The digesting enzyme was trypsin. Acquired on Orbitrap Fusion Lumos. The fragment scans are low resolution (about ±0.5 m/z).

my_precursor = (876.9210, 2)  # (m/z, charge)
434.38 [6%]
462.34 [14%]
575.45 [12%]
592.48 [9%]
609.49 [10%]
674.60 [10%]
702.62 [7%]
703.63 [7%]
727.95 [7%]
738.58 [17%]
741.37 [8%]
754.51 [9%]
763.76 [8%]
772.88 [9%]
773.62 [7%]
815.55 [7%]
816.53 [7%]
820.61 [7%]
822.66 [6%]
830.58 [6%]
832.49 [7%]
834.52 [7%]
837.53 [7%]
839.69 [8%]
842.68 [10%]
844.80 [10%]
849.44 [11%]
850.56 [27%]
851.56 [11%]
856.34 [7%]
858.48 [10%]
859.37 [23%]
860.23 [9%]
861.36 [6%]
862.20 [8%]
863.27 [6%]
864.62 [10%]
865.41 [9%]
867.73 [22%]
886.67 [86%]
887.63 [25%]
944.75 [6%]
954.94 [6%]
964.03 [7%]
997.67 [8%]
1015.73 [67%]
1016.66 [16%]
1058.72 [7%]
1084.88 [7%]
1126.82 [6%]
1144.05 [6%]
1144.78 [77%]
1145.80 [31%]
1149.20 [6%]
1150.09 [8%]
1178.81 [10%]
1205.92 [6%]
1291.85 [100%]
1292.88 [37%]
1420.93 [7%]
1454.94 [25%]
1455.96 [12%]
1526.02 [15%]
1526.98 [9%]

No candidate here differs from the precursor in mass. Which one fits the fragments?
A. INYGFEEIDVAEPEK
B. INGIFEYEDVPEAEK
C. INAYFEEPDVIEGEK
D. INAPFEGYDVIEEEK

C
b and y ions matched to peaks: 3 for A, 5 for B, 18 for C and 6 for D.

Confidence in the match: near certain, 99%
Ions assigned: 434.38 a(4); 462.34 y(4) or b(4); 575.45 y(5); 592.48 b(5)-17; 609.49 b(5); 674.60 y(6); 738.58 b(6); 763.76 y(13)^2+; 820.61 y(14)^2+; 850.56 b(7)-17; 851.56 b(7)-17 iso1; 867.73 b(7); 886.67 y(8); 887.63 y(8) iso1; 997.67 y(9)-18; 1015.73 y(9); 1016.66 y(9) iso1; 1126.82 y(10)-18; 1144.78 y(10); 1145.80 y(10) iso1; 1178.81 b(10); 1291.85 y(11); 1292.88 y(11) iso1; 1420.93 b(12); 1454.94 y(12); 1455.96 y(12) iso1; 1526.02 y(13); 1526.98 y(13) iso1